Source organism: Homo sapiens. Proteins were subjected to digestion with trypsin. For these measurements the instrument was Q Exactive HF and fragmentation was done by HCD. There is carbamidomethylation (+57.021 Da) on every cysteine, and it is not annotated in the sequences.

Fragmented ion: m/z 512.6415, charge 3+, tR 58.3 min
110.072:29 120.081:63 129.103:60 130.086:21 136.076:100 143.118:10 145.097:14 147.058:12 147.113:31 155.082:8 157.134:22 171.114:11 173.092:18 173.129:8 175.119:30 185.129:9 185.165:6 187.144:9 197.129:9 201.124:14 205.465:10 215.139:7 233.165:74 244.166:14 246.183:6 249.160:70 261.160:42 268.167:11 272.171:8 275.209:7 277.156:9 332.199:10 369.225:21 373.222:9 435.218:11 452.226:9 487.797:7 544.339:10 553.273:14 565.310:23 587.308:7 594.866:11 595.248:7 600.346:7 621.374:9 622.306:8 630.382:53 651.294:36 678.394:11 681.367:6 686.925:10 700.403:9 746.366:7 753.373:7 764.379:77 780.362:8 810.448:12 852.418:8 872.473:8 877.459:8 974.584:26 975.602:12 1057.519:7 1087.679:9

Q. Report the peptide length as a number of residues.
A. 13 residues.

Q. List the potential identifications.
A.
- YIATITDKELLKK - 0.99

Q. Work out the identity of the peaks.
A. {"136.08": "Y immonium", "249.16": "a_2+", "129.10": "y_1-H2O+", "630.38": "y_11++", "147.11": "y_1+", "974.58": "y_8+", "130.09": "y_1-NH3+", "594.87": "y_10++", "544.34": "y_9++", "686.93": "y_12++", "621.37": "y_11-H2O++", "277.16": "b_2+", "1087.68": "y_9+", "275.21": "y_2+", "487.80": "y_8++"}